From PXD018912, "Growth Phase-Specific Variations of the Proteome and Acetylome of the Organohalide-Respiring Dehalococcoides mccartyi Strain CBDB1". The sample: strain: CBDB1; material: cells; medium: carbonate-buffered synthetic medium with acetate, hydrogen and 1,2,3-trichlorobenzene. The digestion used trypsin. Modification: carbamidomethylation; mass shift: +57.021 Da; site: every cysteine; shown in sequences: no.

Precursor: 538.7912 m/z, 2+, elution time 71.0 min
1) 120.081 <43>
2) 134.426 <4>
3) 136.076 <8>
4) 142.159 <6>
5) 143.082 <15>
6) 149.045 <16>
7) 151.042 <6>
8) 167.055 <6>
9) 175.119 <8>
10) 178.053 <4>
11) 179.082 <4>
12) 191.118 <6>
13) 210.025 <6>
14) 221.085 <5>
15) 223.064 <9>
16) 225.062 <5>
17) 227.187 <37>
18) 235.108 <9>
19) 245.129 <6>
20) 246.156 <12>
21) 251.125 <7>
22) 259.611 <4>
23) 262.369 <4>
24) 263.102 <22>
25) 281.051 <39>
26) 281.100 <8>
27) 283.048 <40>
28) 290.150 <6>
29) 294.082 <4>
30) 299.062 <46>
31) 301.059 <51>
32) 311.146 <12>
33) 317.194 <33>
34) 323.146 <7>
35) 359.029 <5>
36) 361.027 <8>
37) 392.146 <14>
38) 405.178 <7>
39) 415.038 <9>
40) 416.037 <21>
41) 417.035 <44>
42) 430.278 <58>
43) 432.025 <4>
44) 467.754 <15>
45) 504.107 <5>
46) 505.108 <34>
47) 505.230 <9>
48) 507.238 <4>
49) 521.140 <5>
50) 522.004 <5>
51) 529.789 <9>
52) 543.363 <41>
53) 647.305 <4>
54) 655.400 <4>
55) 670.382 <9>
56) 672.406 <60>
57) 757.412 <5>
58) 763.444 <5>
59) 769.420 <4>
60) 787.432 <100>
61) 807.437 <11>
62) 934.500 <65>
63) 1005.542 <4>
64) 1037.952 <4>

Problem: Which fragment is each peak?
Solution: 175.12 y1 +R, 246.16 y2 +A, 317.19 y3 +A, 430.28 y4 +L, 543.36 y5 +L, 672.41 y6 +E, 787.43 y7 +D, 934.50 y8 +F, 467.75 y8^2+, 1005.54 y9 +A, 143.08 b2 +AA, 290.15 b3 +F, 405.18 b4 +D, 647.31 b6 +EL, 769.42 y7-H2O, 529.79 p-H2O^2+, 235.11 FD-CO internal, 263.10 FD internal, 392.15 FDE internal, 505.23 FDEL internal, 120.08 imm. F

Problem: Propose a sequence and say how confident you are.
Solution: AAFDELLAAR (99%)